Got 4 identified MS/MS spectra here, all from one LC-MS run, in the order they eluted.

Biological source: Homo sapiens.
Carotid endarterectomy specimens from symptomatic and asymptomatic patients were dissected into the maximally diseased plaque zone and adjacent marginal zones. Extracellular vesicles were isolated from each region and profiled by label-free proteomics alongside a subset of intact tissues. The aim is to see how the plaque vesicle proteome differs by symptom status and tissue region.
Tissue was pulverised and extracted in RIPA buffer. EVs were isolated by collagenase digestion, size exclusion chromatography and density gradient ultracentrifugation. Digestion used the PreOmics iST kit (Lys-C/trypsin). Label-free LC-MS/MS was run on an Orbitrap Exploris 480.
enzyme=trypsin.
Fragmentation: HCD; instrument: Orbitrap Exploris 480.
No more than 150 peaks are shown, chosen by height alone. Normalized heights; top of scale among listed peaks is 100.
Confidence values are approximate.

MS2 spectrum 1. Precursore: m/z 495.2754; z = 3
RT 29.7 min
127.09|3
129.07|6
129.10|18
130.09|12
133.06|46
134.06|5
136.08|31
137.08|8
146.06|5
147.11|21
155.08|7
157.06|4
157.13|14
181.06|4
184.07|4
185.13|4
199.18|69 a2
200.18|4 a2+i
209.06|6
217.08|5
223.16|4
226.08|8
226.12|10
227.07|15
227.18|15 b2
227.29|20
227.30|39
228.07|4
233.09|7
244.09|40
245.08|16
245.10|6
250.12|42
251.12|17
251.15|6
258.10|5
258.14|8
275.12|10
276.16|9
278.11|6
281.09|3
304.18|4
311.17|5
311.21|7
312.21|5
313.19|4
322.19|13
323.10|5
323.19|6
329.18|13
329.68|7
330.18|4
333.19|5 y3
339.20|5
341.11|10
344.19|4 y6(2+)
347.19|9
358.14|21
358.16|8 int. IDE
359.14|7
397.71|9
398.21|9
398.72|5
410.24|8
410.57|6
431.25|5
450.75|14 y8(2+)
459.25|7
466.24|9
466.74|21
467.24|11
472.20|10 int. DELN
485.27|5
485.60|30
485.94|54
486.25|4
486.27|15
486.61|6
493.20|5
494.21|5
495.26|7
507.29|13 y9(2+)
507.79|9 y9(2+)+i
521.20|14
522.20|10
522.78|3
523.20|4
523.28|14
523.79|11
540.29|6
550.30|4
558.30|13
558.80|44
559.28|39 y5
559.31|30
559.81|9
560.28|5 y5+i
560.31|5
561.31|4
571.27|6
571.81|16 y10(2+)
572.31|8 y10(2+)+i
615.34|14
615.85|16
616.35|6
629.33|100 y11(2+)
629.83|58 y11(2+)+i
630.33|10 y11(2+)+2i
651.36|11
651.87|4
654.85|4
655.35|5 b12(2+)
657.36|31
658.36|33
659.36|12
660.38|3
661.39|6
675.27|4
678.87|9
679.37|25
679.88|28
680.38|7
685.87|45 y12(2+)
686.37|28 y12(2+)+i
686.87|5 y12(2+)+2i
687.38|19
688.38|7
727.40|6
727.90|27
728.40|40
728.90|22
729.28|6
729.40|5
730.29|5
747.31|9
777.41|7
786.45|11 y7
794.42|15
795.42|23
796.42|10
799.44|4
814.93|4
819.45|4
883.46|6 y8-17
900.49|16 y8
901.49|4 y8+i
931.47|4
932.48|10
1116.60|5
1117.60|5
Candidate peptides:
  IIDELNVKPEGTR, probability 99%
Modifications: none
Species: Homo sapiens
Observed mass: 1482.804 Da
Apparently also in the isolation window: DQNYPGAIAIHHPNVAEK, charge 4, m/z 494.25; its peaks: 147.11: y1, 244.09: b2, 276.16: y2, 347.19: y3, 358.14: b3, 521.20: b4, 560.31: y5, 657.36: y6, 675.27: b6, 794.42: y7, 931.47: y8

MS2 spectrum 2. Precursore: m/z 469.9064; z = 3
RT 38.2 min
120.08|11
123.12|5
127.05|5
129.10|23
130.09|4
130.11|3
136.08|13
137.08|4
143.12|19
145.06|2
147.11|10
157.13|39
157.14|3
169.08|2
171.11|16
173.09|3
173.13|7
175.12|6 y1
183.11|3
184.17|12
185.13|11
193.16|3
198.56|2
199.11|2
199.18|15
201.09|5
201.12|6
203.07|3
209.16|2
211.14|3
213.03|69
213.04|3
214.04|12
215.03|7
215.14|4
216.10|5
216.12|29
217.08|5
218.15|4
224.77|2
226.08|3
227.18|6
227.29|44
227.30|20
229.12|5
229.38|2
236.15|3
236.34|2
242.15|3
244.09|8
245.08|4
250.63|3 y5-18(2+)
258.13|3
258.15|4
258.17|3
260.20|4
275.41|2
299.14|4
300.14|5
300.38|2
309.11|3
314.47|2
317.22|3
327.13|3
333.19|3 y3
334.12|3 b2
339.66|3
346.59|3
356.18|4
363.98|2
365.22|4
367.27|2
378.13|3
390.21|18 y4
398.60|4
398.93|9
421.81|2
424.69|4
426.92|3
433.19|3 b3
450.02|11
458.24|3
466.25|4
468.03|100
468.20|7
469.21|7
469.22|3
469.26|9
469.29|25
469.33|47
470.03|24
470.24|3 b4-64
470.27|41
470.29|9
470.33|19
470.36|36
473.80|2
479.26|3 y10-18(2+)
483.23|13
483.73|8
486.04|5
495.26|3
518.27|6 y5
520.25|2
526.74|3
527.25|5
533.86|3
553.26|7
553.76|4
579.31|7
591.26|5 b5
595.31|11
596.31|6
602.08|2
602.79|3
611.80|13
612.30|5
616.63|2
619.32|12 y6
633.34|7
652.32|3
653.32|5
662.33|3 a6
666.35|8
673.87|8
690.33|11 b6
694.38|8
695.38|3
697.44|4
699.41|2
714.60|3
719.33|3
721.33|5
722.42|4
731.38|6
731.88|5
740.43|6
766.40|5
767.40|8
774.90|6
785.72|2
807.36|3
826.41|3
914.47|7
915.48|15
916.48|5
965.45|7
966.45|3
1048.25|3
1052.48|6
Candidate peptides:
  M(+15.99)WVTGVVTQGASR, probability 90%
Modifications: oxidation on M1
Species: Homo sapiens
Observed mass: 1406.697 Da

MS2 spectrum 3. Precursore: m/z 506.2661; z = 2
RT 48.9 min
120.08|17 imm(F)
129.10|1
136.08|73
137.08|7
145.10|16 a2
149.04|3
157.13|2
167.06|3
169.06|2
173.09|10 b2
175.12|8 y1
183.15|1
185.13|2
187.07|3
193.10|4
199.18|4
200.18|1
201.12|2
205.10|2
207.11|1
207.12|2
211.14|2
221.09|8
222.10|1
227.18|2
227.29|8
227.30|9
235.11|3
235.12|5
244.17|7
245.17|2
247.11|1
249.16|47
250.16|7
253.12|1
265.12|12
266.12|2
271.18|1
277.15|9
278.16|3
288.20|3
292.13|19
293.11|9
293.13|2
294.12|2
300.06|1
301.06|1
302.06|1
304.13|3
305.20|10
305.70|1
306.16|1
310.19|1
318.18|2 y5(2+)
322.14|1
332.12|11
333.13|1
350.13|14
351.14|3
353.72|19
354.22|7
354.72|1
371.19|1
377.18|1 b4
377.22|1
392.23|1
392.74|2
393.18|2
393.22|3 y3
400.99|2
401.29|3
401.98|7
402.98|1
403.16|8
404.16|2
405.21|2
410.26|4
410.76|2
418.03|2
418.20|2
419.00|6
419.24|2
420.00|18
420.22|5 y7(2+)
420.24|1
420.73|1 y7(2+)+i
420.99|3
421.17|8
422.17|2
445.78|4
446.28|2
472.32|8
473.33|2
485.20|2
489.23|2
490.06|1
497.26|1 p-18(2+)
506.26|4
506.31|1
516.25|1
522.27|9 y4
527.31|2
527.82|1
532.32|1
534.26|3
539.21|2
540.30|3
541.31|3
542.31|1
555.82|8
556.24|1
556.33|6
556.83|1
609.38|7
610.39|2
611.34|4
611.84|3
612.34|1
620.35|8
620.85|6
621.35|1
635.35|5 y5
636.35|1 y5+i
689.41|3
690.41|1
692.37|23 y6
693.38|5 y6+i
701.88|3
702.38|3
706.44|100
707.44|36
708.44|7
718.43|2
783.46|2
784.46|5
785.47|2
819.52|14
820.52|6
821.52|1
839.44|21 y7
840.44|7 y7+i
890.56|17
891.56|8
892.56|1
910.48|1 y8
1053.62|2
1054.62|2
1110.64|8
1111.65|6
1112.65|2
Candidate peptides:
  TAFGIEFAR, probability 99%
Modifications: none
Species: Homo sapiens
Observed mass: 1010.518 Da

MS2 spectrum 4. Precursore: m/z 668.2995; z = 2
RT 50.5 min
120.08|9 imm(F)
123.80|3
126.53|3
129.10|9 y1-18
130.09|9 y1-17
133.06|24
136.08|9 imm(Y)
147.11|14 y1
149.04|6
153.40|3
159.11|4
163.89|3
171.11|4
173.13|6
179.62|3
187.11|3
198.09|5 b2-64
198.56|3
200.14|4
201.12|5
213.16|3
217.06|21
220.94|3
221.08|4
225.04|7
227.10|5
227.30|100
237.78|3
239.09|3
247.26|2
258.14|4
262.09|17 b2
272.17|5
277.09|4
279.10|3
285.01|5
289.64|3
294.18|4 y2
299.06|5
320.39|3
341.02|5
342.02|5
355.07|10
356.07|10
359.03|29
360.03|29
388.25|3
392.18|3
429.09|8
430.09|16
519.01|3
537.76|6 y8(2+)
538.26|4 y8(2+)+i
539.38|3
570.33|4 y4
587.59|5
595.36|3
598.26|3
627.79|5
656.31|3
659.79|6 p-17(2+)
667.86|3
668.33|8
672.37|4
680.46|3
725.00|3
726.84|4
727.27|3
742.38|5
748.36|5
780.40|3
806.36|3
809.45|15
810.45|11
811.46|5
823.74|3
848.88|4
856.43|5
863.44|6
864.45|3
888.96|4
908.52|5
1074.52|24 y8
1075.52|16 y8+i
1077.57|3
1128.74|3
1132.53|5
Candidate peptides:
  M(+15.99)NPEYDYLFK, probability 90%
Modifications: oxidation on M1
Observed mass: 1334.584 Da
Apparently also in the isolation window: LVRPEVDVM(+15.99)C(+57.02)TAFHDNEETFLK, charge 4, m/z 667.32; its peaks: 213.16: b2, 595.36: b5, 809.45: b7, 908.52: b8, 1132.53: y9